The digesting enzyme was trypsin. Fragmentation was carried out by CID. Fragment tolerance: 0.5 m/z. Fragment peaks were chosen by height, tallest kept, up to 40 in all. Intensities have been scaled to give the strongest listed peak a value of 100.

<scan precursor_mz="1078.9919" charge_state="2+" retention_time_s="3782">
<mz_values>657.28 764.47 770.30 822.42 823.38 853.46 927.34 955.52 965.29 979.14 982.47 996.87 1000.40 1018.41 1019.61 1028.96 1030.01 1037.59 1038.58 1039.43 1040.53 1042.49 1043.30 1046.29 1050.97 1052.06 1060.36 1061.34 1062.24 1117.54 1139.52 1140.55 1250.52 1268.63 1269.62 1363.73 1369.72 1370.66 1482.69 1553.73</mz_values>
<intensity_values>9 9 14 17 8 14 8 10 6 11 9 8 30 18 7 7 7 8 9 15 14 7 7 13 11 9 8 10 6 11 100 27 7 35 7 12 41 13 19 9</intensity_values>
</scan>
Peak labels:
ion	m/z
y8	764.47
y9 +Y	927.34
y10 +D	1042.49
y11 +P	1139.52
y12 +E	1268.63
y13 +T	1369.72
y14 +L	1482.69
y15 +A	1553.73
y18++ +GC(+57.02)W	979.14
y19++ +V	1028.96
b9	1018.41
y12-H2O	1250.52
b6-H2O	657.28
b7-H2O	770.30
b9-H2O	1000.40
b9 isotope	1019.61
y11 isotope	1140.55
y12 isotope	1269.62
y13 isotope	1370.66
Top candidate: TVGC(+57.02)WALTEPDYGSDASSLK
Posterior probability: 99%
Elemental formula: C93H141N23O34S | Mass error: -1.8 ppm | Backbone bonds with an ion: 10 of 19 | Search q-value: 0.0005 | Order not fixed by the main ion series: G3-W5, G13-K20